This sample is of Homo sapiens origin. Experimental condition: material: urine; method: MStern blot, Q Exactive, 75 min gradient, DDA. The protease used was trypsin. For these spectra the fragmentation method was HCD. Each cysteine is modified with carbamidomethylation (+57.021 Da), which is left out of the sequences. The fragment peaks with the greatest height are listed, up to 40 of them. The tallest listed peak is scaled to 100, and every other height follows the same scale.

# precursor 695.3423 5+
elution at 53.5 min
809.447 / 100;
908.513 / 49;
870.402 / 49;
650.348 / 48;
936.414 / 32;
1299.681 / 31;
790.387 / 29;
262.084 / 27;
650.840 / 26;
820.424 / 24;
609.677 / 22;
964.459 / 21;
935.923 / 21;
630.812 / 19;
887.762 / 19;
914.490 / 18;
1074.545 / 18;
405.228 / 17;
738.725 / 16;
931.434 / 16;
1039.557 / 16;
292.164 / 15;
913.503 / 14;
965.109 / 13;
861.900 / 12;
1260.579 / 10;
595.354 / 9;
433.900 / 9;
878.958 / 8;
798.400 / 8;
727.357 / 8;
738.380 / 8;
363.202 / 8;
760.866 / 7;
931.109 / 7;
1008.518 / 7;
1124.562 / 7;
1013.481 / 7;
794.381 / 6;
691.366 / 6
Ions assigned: 1074.545 is y9, 1299.681 is y11 +PK, 650.348 is y11 2+, 433.900 is y11 3+, 878.958 is y15 2+, 914.490 is y16 2+ +A, 738.380 is y20 3+, 887.762 is y23 3+ +CCQ, 964.459 is y25 3+ +TE, 1013.481 is y26 3+ +F, 292.164 is b2 +YK, 363.202 is b3 +A
Rank 1: YKAAFTECCQAADKAACLLPKLDELRDEGK via the M+1 peak - 0.90
Mods: only the fixed ones; Molecular formula: C148H239N41O49S3; Measured neutral mass: 3471.675 Da (M+1 peak); Residues the ladder does not order: Y1-K2, T6-E7, C8-Q10, A11-K14, A16-L19, P20-K21, L22-K30